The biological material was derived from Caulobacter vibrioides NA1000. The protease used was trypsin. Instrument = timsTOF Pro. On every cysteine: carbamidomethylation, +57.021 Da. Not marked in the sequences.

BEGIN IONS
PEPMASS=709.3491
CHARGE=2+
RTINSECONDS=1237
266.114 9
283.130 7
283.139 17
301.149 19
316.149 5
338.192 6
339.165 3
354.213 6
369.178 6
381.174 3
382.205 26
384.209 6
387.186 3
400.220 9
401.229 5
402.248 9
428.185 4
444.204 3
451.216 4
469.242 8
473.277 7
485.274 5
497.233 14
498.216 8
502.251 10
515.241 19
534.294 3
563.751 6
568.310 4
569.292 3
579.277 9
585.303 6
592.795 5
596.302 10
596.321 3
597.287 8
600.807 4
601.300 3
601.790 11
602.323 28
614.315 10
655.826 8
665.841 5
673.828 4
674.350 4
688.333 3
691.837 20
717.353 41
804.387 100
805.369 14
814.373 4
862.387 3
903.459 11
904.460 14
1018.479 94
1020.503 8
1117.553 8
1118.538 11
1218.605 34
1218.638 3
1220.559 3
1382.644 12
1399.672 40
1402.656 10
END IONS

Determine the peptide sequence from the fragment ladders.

Neutral mass 1416.684 Da (precursor m/z 709.3491, 2+).

y ladder from the C-terminus, baseline water + proton = 19.018:
y 402.248: +383.230 = a gap, not read here
y 473.277: +71.029 = A
y 602.323: +129.046 = E
y 717.353: +115.030 = D
y 804.387: +87.034 = S
y 903.459: +99.072 = V
y 1018.479: +115.020 = D
y 1117.553: +99.074 = V
y 1218.605: +101.052 = T
Remainder from the last y ion to MH+: 199.09 = a gap that fits A + Q (order open)

With a proton (1.007) as the starting point, the b ladder from the N-terminus reads:
b 301.149: +300.142 = a gap that fits H + Y, or N + W (order open)
b 400.220: +99.071 = V
b 515.241: +115.021 = D
b 614.315: +99.074 = V

What the steps support is [199.09 Da]TVDVSDEA[383.230 Da]; they leave the rest open.

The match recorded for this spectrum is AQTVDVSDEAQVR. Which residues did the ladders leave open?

The gap of 199.09 is AQ, calculated 199.096.
The gap of 383.230 is QVR, calculated 383.228.
The whole peptide comes to 1416.684 Da, against 1416.684 measured.

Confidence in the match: confident
Matched peaks: 283.139: b3-H2O, 301.149: b3, 316.149: internal TVD, 382.205: b4-H2O, 400.220: b4, 402.248: y3, 473.277: y4, 497.233: b5-H2O, 498.216: b5-NH3, 515.241: b5, 585.303: y5-NH3, 596.302: b6-H2O, 597.287: b6-NH3, 600.807: y11-H2O^2, 601.300: y11-NH3^2, 602.323: y5, 614.315: b6, 673.828: y12^2, 717.353: y6, 804.387: y7, 903.459: y8, 1018.479: y9, 1117.553: y10, 1218.605: y11